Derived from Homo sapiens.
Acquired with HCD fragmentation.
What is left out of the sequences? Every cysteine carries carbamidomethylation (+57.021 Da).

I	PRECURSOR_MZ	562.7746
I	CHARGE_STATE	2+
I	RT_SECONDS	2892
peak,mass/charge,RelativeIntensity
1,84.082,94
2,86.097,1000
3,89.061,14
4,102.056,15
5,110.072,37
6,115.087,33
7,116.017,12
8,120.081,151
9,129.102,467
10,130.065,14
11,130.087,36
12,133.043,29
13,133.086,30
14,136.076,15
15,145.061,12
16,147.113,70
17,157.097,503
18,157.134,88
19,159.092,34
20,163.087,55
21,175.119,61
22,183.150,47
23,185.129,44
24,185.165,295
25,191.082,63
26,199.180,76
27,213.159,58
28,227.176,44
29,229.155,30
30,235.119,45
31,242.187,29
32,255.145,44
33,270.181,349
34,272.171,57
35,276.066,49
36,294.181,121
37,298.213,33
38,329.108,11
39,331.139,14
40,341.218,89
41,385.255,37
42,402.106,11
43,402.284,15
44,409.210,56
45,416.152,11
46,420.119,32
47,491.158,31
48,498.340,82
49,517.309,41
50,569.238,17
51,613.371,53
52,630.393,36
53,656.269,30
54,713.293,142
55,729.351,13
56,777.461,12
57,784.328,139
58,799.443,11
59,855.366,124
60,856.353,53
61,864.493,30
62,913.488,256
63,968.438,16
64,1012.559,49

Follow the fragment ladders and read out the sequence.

With a charge of 2+, the precursor at m/z 562.7746 amounts to 1123.535 Da as a neutral molecule.

The y-ion series, read from the C-terminus, with a start of 19.018 (water plus a proton):
y1 147.113: +128.095 = K
y2 294.181: +147.068 = F
y3 409.210: +115.029 = D
y4 569.238: +160.028 = C(+57.02)
y5 656.269: +87.031 = S
y6 713.293: +57.024 = G
y7 784.328: +71.035 = A
y8 855.366: +71.038 = A
Delta mass, final y ion to intact peptide (MH+): 269.18 = a gap consistent with L/I + R

b ions: N-terminus first, starting mass one proton (1.007):
b 157.097: +156.090 = a gap consistent with R, or G + V
b 270.181: +113.084 = L/I
b 341.218: +71.037 = A

Reading, N- to C-terminus: [156.090]LAAGSCDFK (unresolved stretches are given as masses). L is written for L/I.

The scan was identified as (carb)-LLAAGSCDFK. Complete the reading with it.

156.090 = (carb)-L (calculated 156.090)
Calculated mass 1123.533 Da; observed 1123.535 Da.

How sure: very strong
Assigned peaks: 86.097 is immonium L/I, 157.097 is b1, 129.102 is a1, 270.181 is b2, 120.081 is immonium F, 713.293 is y6, 784.328 is y7, 855.366 is y8, 294.181 is y2, 84.082 is immonium K-NH3, 341.218 is b3, 157.134 is internal-LA-CO, 147.113 is y1, 409.210 is y3, 276.066 is internal-CD, 185.129 is internal-LA, 130.087 is y1-NH3, 420.119 is internal-GSCD, 656.269 is y5, 242.187 is a2, 133.043 is immonium C(cam), 569.238 is y4, 145.061 is internal-GS